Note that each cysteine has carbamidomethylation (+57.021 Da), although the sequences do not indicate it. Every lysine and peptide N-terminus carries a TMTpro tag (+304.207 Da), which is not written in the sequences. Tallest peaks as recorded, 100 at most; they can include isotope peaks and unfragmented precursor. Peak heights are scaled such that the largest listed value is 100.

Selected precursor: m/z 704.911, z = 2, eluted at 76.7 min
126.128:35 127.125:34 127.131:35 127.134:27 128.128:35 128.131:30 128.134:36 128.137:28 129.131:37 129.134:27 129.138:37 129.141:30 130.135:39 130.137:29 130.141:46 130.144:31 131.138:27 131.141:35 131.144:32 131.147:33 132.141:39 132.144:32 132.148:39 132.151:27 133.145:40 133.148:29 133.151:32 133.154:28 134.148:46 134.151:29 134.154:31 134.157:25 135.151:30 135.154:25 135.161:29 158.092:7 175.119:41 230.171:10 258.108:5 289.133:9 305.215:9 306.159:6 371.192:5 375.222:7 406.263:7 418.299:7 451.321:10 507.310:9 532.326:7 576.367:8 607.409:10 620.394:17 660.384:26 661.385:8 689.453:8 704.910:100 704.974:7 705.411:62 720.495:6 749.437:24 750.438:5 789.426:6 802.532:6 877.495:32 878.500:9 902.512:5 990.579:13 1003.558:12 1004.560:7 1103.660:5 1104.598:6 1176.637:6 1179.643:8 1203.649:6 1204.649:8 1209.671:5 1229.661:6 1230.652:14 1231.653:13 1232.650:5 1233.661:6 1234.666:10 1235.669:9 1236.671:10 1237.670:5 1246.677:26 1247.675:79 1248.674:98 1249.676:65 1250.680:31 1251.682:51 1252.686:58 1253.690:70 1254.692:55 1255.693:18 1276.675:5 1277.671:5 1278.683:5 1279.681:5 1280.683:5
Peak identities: {"126.128": "reporter ion", "127.125": "reporter ion", "127.131": "reporter ion", "127.134": "reporter ion", "128.128": "reporter ion", "128.131": "reporter ion", "128.134": "reporter ion", "128.137": "reporter ion", "129.131": "reporter ion", "129.134": "reporter ion", "129.138": "reporter ion", "129.141": "reporter ion", "130.135": "reporter ion", "130.137": "reporter ion", "130.141": "reporter ion", "130.144": "reporter ion", "131.138": "reporter ion", "131.141": "reporter ion", "131.144": "reporter ion", "131.147": "reporter ion", "132.141": "reporter ion", "132.144": "reporter ion", "132.148": "reporter ion", "132.151": "reporter ion", "133.145": "reporter ion", "133.148": "reporter ion", "133.151": "reporter ion", "133.154": "reporter ion", "134.148": "reporter ion", "134.151": "reporter ion", "134.154": "reporter ion", "134.157": "reporter ion", "135.151": "reporter ion", "135.154": "reporter ion", "135.161": "reporter ion", "158.092": "y1-NH3", "175.119": "y1", "289.133": "y2-NH3", "305.215": "tag ion", "306.159": "y2", "371.192": "internal LEQ", "406.263": "b1", "507.310": "b2", "532.326": "y4", "620.394": "b3", "660.384": "y5", "661.385": "y5 isotope", "704.910": "precursor^2", "705.411": "precursor^2 isotope", "749.437": "b4", "750.438": "b4 isotope", "789.426": "y6", "877.495": "b5", "878.500": "b5 isotope", "902.512": "y7", "990.579": "b6", "1003.558": "y8", "1004.560": "y8 isotope", "1103.660": "b7"}
Rank 1: TTLEQLLMR (prob. 99%)
Monoisotopic mass: 1407.8080 Da
Explained intensity: 67%
Cleavages seen: 8 of 8
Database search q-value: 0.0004
Precursor neutral mass: 1407.807 Da

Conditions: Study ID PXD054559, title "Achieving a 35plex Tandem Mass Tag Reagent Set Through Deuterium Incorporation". Sampled organism(s): Homo sapiens. Recorded for this sample: material: cells. Protease used: trypsin. Fragmentation used: HCD.